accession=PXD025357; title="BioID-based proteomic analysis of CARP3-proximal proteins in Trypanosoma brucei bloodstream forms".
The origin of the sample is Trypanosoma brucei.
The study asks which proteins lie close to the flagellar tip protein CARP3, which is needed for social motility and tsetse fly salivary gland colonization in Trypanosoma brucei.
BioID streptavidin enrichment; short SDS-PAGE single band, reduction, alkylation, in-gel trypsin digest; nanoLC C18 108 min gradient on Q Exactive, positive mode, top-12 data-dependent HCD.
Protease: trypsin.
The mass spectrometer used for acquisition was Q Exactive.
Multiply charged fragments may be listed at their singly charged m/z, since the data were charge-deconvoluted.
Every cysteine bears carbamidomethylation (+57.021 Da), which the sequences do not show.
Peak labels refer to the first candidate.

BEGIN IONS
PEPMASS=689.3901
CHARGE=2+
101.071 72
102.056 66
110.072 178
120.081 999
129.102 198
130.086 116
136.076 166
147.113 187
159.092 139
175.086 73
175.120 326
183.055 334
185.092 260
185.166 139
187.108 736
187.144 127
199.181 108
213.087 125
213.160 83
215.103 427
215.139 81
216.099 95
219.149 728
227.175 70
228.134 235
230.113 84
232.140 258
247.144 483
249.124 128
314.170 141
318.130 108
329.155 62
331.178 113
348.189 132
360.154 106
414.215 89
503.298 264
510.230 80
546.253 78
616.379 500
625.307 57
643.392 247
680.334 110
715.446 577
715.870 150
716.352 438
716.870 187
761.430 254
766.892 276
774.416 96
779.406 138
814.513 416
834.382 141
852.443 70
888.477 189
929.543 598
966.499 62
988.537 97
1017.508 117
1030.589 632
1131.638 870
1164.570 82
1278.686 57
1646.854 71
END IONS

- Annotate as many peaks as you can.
  y1 +R at 175.12, y4 +NTI at 503.30, y5 +I at 616.38, y6 +V at 715.45, y7 +V at 814.51, y8 +D at 929.54, y9 +T at 1030.59, y10 +T at 1131.64, b2 +VF at 247.14, b3 +T at 348.19, b5-H2O at 546.25, a2 at 219.15, VI-CO internal at 185.17, DV-CO internal at 187.11, TI-CO internal at 187.14, VI internal at 213.16, DV internal at 215.10, TI internal at 215.14, NT internal at 216.10, IN internal at 228.13, FT internal at 249.12, DVV internal at 314.17, TTD internal at 318.13, imm F at 120.08

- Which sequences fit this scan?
  VFTTDVVINTIR [high]

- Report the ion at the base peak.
  The ion imm F accounts for m/z 120.081: the immonium ion of phenylalanine.

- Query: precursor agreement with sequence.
  From the calculated m/z, 689.3905, an error of -0.5 ppm follows.